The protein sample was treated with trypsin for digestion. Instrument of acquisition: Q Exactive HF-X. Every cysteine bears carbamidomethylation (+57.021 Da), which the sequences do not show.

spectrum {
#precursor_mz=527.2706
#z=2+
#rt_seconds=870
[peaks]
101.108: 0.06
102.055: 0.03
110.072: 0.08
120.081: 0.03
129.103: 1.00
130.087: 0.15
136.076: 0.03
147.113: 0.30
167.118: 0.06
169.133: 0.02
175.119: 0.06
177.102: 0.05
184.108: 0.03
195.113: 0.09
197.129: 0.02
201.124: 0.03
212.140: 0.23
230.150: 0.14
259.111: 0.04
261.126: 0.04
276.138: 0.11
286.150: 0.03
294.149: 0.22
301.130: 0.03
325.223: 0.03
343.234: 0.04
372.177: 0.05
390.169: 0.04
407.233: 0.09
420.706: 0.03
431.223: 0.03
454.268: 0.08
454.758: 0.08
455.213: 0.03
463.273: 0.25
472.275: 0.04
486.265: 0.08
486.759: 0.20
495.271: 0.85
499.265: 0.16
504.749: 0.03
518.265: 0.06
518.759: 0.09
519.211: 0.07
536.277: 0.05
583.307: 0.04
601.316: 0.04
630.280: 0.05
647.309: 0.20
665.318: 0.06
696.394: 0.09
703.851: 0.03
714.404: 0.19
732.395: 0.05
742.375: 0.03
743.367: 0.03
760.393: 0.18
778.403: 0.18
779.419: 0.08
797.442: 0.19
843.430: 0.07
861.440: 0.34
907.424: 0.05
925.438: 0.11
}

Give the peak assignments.
  147.113 y1 +K
  294.149 y2 +M[Oxidation]
  407.233 y3 +I
  536.277 y4 +E
  665.318 y5 +E
  778.403 y6 +L
  925.438 y7 +M[Oxidation]
  276.138 b2 +KM[Oxidation]
  518.265 b4 +LE
  647.309 b5 +E
  760.393 b6 +I
  907.424 b7 +M[Oxidation]
  129.103 y1-H2O
  130.087 y1-NH3
  230.150 y2-CH4SO
  343.234 y3-CH4SO
  472.275 y4-CH4SO
  601.316 y5-CH4SO
  714.404 y6-CH4SO
  861.440 y7-CH4SO
  212.140 b2-CH4SO
  259.111 b2-NH3
  325.223 b3-CH4SO
  454.268 b4-CH4SO
  583.307 b5-CH4SO
  630.280 b5-NH3
  696.394 b6-CH4SO
  742.375 b6-H2O
  743.367 b6-NH3
  843.430 b7-CH4SO
  101.108 a1
  732.395 a6
  495.271 precursor-CH4SO++
  518.759 precursor-NH3++
  372.177 internal-LEE
  390.169 internal-M[Oxidation]LE
  519.211 internal-M[Oxidation]LEE
  102.055 immonium E

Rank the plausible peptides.
1. KM[Oxidation]LEEIM[Oxidation]K (high)

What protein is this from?
Fibrinogen gamma chain (FGG, P02679, Homo sapiens), residues 114 to 121.

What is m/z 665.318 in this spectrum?
It is y5 at m/z 665.318: the last 5 residues (EEIMK), charge 1+.

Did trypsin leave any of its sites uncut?
Total missed: 1 (after K1).

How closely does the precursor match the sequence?
Taking 527.2696 as the calculated m/z, the error equals +1.9 ppm.